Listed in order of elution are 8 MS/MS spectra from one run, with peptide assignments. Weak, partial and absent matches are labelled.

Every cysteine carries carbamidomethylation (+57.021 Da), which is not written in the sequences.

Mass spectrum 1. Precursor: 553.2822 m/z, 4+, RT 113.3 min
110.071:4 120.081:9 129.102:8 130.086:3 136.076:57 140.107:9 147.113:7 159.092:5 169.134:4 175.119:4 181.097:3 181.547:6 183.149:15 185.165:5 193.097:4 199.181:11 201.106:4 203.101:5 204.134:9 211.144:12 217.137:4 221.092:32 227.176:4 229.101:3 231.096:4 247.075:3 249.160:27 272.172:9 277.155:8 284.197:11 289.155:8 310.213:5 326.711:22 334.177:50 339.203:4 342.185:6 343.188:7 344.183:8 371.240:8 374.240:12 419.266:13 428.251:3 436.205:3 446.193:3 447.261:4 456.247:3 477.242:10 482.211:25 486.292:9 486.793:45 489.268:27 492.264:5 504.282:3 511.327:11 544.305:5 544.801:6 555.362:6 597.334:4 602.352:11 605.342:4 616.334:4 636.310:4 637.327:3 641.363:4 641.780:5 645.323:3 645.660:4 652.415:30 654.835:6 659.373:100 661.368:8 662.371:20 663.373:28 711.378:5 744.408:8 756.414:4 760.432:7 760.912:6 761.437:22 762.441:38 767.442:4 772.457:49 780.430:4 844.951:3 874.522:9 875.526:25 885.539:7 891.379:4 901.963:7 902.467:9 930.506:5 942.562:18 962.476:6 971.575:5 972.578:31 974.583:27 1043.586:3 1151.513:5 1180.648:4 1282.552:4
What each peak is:
m/z 110.071: imm(H)
m/z 136.076: imm(Y)
m/z 175.119: y_1
m/z 249.160: a_2
m/z 272.172: y_2
m/z 277.155: b_2
m/z 326.711: y_5^2
m/z 371.240: y_3
m/z 555.362: y_4
m/z 645.323: y_16^3
m/z 645.660: y_16^3 iso1
m/z 652.415: y_5
m/z 767.442: y_6
m/z 901.963: y_15^2
m/z 902.467: y_15^2 iso1
m/z 930.506: y_7
m/z 1043.586: y_8
m/z 1180.648: y_9
Potential peptides:
1. YLMDEGAHLHIYDPK(+56.03)VPR [75%]
Observed mass: 2209.100 Da

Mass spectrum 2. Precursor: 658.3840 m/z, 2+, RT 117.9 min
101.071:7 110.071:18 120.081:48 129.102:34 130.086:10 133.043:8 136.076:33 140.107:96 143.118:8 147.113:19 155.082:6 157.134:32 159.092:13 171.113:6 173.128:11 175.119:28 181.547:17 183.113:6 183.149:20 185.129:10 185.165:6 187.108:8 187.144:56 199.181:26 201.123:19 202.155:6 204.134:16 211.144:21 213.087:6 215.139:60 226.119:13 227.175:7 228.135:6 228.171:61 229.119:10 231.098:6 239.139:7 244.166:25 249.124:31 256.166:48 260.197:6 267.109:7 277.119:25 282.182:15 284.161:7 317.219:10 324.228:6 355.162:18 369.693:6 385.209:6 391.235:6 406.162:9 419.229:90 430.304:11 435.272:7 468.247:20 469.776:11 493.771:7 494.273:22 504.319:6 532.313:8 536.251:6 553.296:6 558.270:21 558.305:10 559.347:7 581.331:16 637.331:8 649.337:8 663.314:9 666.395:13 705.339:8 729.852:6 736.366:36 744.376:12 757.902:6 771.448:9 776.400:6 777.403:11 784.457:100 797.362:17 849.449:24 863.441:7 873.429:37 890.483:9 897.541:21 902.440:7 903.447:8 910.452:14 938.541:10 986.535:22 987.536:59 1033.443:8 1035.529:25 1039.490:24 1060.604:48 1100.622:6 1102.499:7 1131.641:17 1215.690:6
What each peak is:
m/z 101.071: imm(Q)
m/z 129.102: y_1-H2O
m/z 130.086: y_1-NH3
m/z 136.076: imm(Y)
m/z 147.113: y_1
m/z 157.134: a_1
m/z 187.108: y_2-NH3
m/z 204.134: y_2
m/z 228.171: a_2
m/z 239.139: b_2-NH3
m/z 256.166: b_2
m/z 317.219: y_3
m/z 355.162: internal-PQE
m/z 391.235: a_3
m/z 419.229: b_3
m/z 430.304: y_4
m/z 468.247: internal-LPQE
m/z 504.319: a_4
m/z 532.313: b_4
m/z 559.347: y_5
m/z 581.331: internal-PQELL
m/z 784.457: y_7
m/z 897.541: y_8
m/z 1060.604: y_9
m/z 1131.641: y_10
Potential peptides:
1. K(+56.03)AYLPQELLGK [90%]
Matched intensity: 35% | Observed mass: 1314.753 Da

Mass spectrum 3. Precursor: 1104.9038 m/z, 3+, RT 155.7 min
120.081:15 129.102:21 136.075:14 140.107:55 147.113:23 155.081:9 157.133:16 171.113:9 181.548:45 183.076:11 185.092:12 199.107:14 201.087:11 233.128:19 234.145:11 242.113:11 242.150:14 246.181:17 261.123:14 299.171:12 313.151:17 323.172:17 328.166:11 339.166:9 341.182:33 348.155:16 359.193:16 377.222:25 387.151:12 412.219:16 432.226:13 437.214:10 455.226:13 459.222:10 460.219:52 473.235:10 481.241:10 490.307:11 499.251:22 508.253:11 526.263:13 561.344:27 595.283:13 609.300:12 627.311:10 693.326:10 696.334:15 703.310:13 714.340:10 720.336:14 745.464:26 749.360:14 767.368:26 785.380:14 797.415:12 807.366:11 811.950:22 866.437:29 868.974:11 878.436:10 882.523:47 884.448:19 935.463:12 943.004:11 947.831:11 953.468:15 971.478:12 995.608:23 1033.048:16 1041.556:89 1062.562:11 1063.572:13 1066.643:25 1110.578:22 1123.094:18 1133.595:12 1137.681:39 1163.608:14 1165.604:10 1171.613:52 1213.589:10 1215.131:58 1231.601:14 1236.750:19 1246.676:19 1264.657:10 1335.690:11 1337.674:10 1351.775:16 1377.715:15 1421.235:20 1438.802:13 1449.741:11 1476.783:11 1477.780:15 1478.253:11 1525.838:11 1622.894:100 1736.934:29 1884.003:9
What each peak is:
m/z 120.081: imm(F)
m/z 129.102: y_1-H2O
m/z 136.075: imm(Y)
m/z 147.113: y_1
m/z 155.081: internal-GP
m/z 171.113: internal-AV
m/z 185.092: internal-SP
m/z 199.107: internal-PT
m/z 233.128: internal-PY-CO
m/z 242.113: internal-PGS
m/z 242.150: internal-K(+56.03)G
m/z 246.181: y_2
m/z 261.123: internal-PY
m/z 299.171: internal-K(+56.03)GG
m/z 313.151: internal-PGSA
m/z 341.182: b_3-H2O
m/z 348.155: internal-SPY
m/z 359.193: b_3
m/z 377.222: y_3
m/z 387.151: internal-PSSD
m/z 412.219: internal-PGSAV
m/z 455.226: b_5-H2O
m/z 459.222: internal-PYPT
m/z 460.219: internal-PTFN
m/z 473.235: b_5
m/z 490.307: y_4
m/z 499.251: internal-PGSAVS
m/z 561.344: y_5
m/z 609.300: b_7-H2O
m/z 627.311: b_7
m/z 696.334: b_8-H2O
m/z 714.340: b_8
m/z 720.336: internal-PYPTFN
m/z 745.464: y_6
m/z 767.368: b_9-H2O
m/z 785.380: b_9
m/z 811.950: y_15^2
m/z 866.437: b_10-H2O
m/z 868.974: y_16^2
m/z 882.523: y_7
m/z 884.448: b_10
m/z 953.468: b_11-H2O
m/z 971.478: b_11
m/z 995.608: y_8
m/z 1033.048: y_19-NH3^2
m/z 1041.556: y_19^2
m/z 1066.643: y_9
m/z 1123.094: y_20^2
m/z 1137.681: y_10
m/z 1171.613: y_21^2
m/z 1213.589: b_13-H2O
m/z 1215.131: y_22^2
m/z 1231.601: b_13
m/z 1236.750: y_11
m/z 1264.657: y_23^2
m/z 1351.775: y_12
m/z 1438.802: y_13
m/z 1525.838: y_14
m/z 1622.894: y_15
m/z 1736.934: y_16
m/z 1884.003: y_17
Potential peptides:
1. SSK(+56.03)GGPGSAVSPYPTFNPSSDVAALHK(+56.03)AIMVK [90%]
Matched intensity: 70% | Observed mass: 3311.690 Da

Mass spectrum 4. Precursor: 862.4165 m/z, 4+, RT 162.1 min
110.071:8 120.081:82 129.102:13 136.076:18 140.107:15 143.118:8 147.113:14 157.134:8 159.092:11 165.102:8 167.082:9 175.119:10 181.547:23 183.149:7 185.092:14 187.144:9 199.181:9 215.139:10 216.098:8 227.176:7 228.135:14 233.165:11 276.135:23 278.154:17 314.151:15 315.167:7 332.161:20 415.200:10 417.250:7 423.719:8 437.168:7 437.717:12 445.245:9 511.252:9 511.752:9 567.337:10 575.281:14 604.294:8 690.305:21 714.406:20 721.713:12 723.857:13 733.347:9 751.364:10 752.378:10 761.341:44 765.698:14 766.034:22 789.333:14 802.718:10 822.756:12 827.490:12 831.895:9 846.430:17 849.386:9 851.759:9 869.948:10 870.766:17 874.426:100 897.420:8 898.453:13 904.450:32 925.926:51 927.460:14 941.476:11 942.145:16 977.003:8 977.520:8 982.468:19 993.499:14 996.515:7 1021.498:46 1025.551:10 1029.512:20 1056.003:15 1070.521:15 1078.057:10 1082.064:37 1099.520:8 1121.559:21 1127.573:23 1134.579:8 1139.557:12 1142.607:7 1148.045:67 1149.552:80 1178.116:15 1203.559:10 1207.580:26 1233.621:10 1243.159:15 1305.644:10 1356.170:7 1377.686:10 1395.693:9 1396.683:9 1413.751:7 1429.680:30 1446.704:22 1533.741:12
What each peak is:
m/z 110.071: imm(H)
m/z 120.081: imm(F)
m/z 159.092: imm(W)
m/z 175.119: y_1
m/z 415.200: internal-DWL
m/z 437.168: b_4
m/z 567.337: y_4
m/z 714.406: y_5
m/z 721.713: y_19^3
m/z 822.756: y_22^3
m/z 827.490: y_6
m/z 851.759: y_23^3
m/z 869.948: y_15^2
m/z 870.766: y_24^3
m/z 904.450: y_25^3
m/z 927.460: y_16^2
m/z 942.145: y_26^3
m/z 977.003: y_17^2
m/z 1082.064: y_19^2
m/z 1149.552: precursor^3
m/z 1233.621: y_22^2
m/z 1305.644: y_24^2
m/z 1356.170: y_25^2
m/z 1413.751: y_12
Potential peptides:
1. SSFDWLTGSSTDPLVDHTSPSSDSLLFAHK(+56.03)R [70%]
Observed mass: 3445.637 Da

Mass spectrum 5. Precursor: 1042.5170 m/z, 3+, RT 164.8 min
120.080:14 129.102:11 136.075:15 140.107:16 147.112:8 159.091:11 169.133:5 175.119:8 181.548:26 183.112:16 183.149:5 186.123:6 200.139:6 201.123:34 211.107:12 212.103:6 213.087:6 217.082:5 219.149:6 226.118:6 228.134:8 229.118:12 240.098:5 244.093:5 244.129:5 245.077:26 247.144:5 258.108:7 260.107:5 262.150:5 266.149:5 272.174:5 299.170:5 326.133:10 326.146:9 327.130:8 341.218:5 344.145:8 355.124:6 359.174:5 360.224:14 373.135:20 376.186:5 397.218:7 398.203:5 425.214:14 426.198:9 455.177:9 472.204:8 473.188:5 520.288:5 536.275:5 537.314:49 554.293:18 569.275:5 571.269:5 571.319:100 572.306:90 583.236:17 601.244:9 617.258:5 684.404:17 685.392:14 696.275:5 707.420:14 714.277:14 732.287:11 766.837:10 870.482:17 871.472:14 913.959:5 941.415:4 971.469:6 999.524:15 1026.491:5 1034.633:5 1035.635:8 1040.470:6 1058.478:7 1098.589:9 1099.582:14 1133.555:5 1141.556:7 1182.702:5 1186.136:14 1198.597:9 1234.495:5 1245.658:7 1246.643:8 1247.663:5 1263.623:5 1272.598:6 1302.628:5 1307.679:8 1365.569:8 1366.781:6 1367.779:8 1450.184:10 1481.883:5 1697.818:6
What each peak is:
m/z 120.080: imm(F)
m/z 129.102: y_1-H2O
m/z 136.075: imm(Y)
m/z 147.112: y_1
m/z 159.091: imm(W)
m/z 201.123: a_2
m/z 211.107: b_2-H2O
m/z 229.118: b_2
m/z 326.133: b_3-H2O
m/z 326.146: internal-PNN
m/z 344.145: b_3
m/z 355.124: internal-DEQ-H2O
m/z 360.224: y_3
m/z 373.135: internal-DEQ
m/z 376.186: internal-FVE
m/z 425.214: internal-PNNV
m/z 455.177: b_4-H2O
m/z 472.204: internal-VDEQ
m/z 473.188: b_4
m/z 554.293: y_5-NH3
m/z 571.319: y_5
m/z 583.236: b_5-H2O
m/z 601.244: b_5
m/z 684.404: y_6
m/z 714.277: b_6-H2O
m/z 732.287: b_6
m/z 870.482: y_7
m/z 999.524: y_8
m/z 1098.589: y_9
m/z 1245.658: y_10
Potential peptides:
1. EVDEQMLAIQSK(+56.03)NSSYFVEWIPNNVK at M+1 [65%]
2. EVDEQMLNVQNKNSSYFVEWIPNNVK at M+1 [25%]
More than one peptide fits the precursor and some of the fragments.
Observed mass: 3124.529 Da (M+1 peak)

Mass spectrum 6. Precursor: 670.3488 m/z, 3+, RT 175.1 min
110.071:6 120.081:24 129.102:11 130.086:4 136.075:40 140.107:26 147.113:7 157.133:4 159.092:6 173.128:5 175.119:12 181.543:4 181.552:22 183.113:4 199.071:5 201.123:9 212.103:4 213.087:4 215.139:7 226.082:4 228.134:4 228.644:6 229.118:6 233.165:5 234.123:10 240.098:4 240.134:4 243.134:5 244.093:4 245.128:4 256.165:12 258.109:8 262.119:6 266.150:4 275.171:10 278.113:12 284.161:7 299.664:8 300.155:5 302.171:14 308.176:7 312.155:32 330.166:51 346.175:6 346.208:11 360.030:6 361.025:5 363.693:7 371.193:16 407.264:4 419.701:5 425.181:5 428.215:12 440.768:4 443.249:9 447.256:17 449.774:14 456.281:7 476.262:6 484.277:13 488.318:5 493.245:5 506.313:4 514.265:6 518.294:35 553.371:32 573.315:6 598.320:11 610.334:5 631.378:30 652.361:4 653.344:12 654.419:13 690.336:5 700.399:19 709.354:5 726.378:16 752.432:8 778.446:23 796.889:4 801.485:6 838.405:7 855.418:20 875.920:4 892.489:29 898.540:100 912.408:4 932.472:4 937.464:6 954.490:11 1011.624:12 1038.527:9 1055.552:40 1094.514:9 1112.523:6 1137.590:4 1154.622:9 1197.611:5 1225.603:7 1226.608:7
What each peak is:
m/z 120.081: imm(F)
m/z 129.102: y_1-H2O
m/z 130.086: y_1-NH3
m/z 136.075: imm(Y)
m/z 147.113: y_1
m/z 201.123: y_2-NH3
m/z 256.165: b_2
m/z 275.171: y_3
m/z 299.664: b_5^2
m/z 346.208: y_4
m/z 363.693: b_6^2
m/z 371.193: b_3
m/z 419.701: b_7-NH3^2
m/z 425.181: internal-YNF
m/z 428.215: b_7^2
m/z 447.256: y_5
m/z 456.281: a_4
m/z 484.277: b_4
m/z 518.294: y_6
m/z 598.320: b_5
m/z 631.378: y_7
m/z 709.354: b_6-NH3
m/z 726.378: b_6
m/z 778.446: y_8
m/z 855.418: b_7
m/z 892.489: y_9
m/z 937.464: b_8-NH3
m/z 954.490: b_8
m/z 1038.527: y_10-NH3
m/z 1055.552: y_10
m/z 1137.590: y_11-NH3
m/z 1154.622: y_11
Potential peptides:
1. AK(+56.03)DINQEVYNFLATAGAK [85%]
Matched intensity: 41% | Observed mass: 2008.025 Da

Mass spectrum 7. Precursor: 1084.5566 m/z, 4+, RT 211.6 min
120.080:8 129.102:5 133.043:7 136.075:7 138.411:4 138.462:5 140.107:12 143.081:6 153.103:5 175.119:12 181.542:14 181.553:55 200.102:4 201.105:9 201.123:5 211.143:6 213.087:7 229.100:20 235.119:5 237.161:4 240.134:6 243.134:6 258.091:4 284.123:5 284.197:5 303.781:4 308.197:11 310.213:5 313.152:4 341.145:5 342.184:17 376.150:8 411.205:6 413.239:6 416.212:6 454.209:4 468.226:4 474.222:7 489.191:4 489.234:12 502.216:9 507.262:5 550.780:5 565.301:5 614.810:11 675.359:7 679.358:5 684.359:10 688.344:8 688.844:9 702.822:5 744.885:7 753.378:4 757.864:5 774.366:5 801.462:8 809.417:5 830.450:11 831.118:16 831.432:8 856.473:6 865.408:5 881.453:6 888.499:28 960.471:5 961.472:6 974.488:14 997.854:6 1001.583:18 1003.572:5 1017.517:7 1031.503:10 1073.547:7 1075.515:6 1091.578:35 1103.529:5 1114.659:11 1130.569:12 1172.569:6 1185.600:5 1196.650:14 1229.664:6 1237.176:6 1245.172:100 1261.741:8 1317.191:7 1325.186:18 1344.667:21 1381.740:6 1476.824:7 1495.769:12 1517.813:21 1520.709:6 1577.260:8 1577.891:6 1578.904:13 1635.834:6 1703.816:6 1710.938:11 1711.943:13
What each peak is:
m/z 120.080: imm(F)
m/z 133.043: imm(C(cam))
m/z 143.081: b_2
m/z 175.119: y_1
m/z 308.197: internal-PPL
m/z 342.184: internal-PML
m/z 413.239: internal-PTLT
m/z 468.226: internal-LCPP
m/z 502.216: internal-PMLC
m/z 565.301: b_6-H2O
m/z 684.359: b_7
m/z 801.462: y_6
m/z 830.450: y_22^3
m/z 831.432: b_8
m/z 888.499: y_7
m/z 960.471: b_9
m/z 961.472: b_9 iso1
m/z 1001.583: y_8
m/z 1031.503: b_10
m/z 1091.578: y_19^2
m/z 1114.659: y_9
m/z 1130.569: b_11
m/z 1196.650: y_21^2
m/z 1245.172: y_22^2
m/z 1261.741: y_10
m/z 1325.186: y_23^2
m/z 1344.667: b_13
m/z 1381.740: y_24^2
m/z 1476.824: y_13
m/z 1495.769: y_26^2
m/z 1710.938: y_15
m/z 1711.943: y_15 iso1
Potential peptides:
1. AAEPTLTFEAVDVPMLCPPLPWTSPHSGAFLLSPTK(+56.03)LMR at M+1 [90%]
Matched intensity: 47% | Observed mass: 4334.197 Da (M+1 peak)

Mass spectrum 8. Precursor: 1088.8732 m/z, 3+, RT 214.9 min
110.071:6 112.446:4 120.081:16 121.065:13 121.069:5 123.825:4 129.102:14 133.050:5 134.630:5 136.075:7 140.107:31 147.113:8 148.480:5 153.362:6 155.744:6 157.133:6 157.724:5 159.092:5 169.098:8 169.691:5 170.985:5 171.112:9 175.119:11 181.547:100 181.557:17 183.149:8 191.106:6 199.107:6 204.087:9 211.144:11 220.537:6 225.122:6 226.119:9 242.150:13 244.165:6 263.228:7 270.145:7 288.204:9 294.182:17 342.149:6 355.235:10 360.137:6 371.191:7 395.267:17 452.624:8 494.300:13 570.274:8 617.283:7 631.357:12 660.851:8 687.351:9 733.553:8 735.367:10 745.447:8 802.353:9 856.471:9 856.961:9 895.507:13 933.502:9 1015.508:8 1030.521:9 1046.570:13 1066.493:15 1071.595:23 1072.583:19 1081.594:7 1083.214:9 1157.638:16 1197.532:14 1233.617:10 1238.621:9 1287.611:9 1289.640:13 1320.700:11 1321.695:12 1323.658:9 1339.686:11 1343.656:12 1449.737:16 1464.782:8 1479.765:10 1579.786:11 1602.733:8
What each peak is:
m/z 110.071: imm(H)
m/z 120.081: imm(F)
m/z 129.102: y_1-H2O
m/z 136.075: imm(Y)
m/z 147.113: y_1
m/z 171.112: a_2
m/z 199.107: b_2
m/z 226.119: internal-PAG
m/z 242.150: a_3
m/z 270.145: b_3
m/z 294.182: y_2
m/z 371.191: internal-EGK(+56.03)
m/z 494.300: y_4
m/z 570.274: b_6-H2O
m/z 631.357: y_5
m/z 660.851: y_11^2
m/z 687.351: b_7
m/z 1015.508: y_17-H2O^2
m/z 1030.521: b_10
m/z 1157.638: y_10
m/z 1238.621: y_21^2
m/z 1320.700: y_11
m/z 1321.695: y_11 iso1
m/z 1449.737: y_12
Potential peptides:
1. TPAGNFVTLEEGK(+56.03)GDLEEYGQDLLHTVFK at M+1 [40%]
Observed mass: 3263.598 Da (M+1 peak)

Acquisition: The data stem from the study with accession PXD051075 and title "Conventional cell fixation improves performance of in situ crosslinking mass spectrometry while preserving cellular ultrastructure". The study covers Escherichia coli and Homo sapiens. The sample: strain: A549; material: cells; treatment: no fixation; dose: 1 mM labeling reagent; time: 30 min labeling; medium: Ham's F-12K with 10% FBS. The peptides come from proteins digested with trypsin. For these measurements the instrument was Orbitrap Eclipse and fragmentation was done by HCD.